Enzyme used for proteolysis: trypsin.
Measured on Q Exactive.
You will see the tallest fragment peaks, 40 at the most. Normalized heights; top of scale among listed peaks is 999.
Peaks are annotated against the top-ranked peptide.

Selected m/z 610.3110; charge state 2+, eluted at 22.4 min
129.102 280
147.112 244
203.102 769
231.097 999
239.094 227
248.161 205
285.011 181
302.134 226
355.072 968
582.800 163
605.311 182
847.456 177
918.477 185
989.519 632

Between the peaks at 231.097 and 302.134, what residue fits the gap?
Difference 71.037, in line with alanine (A) (residue mass 71.037).

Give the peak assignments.
231.097: b2, 203.102: a2, 989.519: y9, 129.102: y1-H2O, 147.112: y1, 302.134: b3, 248.161: y2, 918.477: y8, 605.311: y5, 847.456: y7

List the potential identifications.
TEAANKVEETK, very strong

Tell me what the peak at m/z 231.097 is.
m/z 231.097: b2, the first 2 residues (TE), charge 1+.

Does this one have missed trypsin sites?
1, located after K6.

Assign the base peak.
m/z 231.097: b2, the first 2 residues (TE), charge 1+.